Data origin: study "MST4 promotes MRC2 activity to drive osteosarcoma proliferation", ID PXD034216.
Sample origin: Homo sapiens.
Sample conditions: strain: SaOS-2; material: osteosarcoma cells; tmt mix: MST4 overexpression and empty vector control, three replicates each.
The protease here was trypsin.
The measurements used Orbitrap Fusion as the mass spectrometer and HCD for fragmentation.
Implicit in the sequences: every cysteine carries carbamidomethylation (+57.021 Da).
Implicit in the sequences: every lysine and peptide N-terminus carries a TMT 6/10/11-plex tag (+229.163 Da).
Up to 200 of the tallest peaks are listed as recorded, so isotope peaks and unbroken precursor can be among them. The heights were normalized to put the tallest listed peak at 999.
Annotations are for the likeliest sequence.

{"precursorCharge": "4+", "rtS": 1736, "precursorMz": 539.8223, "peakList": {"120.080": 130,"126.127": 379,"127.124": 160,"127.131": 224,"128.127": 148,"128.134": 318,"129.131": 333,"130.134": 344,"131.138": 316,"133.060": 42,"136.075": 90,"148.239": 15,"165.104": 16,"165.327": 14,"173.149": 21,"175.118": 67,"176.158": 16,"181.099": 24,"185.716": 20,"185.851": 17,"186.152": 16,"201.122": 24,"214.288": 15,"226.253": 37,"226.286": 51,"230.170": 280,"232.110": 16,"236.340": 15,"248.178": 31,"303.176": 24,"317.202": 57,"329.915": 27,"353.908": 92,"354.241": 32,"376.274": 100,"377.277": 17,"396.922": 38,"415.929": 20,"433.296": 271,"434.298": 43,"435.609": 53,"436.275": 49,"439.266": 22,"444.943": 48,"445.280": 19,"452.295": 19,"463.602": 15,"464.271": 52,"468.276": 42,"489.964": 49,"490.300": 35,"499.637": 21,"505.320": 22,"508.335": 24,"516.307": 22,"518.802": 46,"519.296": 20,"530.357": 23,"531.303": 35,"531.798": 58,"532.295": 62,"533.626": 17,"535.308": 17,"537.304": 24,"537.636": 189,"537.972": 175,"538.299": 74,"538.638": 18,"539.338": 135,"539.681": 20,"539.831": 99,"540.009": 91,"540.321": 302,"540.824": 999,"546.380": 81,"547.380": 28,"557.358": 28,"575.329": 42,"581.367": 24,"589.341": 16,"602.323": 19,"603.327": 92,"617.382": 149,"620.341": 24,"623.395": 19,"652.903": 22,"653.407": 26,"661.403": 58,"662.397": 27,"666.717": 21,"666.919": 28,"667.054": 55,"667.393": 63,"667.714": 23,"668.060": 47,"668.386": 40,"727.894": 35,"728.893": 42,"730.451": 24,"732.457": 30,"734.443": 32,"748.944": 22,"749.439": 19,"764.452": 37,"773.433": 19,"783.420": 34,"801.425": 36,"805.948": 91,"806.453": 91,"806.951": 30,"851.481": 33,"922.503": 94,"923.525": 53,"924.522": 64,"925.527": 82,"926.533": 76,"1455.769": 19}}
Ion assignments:
126.127,reporter ion
127.124,reporter ion
127.131,reporter ion
128.127,reporter ion
128.134,reporter ion
129.131,reporter ion
130.134,reporter ion
131.138,reporter ion
136.075,Y immonium
230.170,intact tag
353.908,b3+++
354.241,b3+++ M+1
376.274,y1+
377.277,y1+ M+1
396.922,b4+++
415.929,b5+++
433.296,y2+
434.298,y2+ M+1
444.943,b6+++
445.280,b6+++ M+1
530.357,b3++
537.636,b8+++
537.972,b8+++ M+1
546.380,y3+
547.380,y3+ M+1
575.329,b9+++
623.395,b5++
661.403,y4+
805.948,b8++
806.453,b8++ M+1
806.951,b8++ M+2
Shortlist:
1. KKDEGSYDLGK - 99%
Formula: C85[13C]16H166N18[15N]4O28
Monoisotopic mass: 2155.2660 Da
Bonds covered: 8 of 10
Protein match: Syndecan-4 (SDC4, P31431)
Residues: 174-184
Species: Homo sapiens
Residues the ladder does not order: K1-D3